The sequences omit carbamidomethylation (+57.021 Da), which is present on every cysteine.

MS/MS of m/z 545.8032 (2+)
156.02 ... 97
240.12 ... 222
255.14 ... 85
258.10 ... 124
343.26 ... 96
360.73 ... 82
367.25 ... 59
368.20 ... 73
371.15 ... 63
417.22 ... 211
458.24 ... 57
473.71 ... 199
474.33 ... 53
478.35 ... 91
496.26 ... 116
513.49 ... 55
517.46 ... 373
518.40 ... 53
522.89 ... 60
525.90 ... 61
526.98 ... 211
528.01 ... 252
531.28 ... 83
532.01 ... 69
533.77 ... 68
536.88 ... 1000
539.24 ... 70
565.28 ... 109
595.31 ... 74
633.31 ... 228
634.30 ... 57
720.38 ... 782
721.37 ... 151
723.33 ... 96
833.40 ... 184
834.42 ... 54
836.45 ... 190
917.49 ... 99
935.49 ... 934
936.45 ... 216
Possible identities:
  GSLISHQLVH, probability 0.99
Calculated monoisotopic mass: 1089.5931 Da; Bonds covered: 9 of 9; Neutral mass: 1089.592 Da
Peak identities: precursor-H2O(2+) at 536.88 | b9 at 935.49 | y6 at 720.38 | y9(2+) at 517.46 | y5 at 633.31 | b3-H2O at 240.12 | b9 13C at 936.45 | y7(2+) at 417.22 | y8(2+) at 473.71 | b8 at 836.45 | y7 at 833.40 | y6 13C at 721.37 | b3 at 258.10 | y4 at 496.26 | b9-H2O at 917.49 | y1 at 156.02 | a4 at 343.26 | b7 at 723.33 | y2 at 255.14 | y6(2+) at 360.73 | b6 at 595.31 | y3 at 368.20 | b4 at 371.15 | b5 at 458.24 | y5 13C at 634.30 | y7 13C at 834.42

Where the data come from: Conditions of this sample: run type: standard; material: synthetic tryptic peptide pool. Mass spectrometer: Orbitrap Fusion ETD. Fragmentation method: CID. Fragments were measured at unit resolution, so match them within 0.5 m/z. Source: synthetic peptides.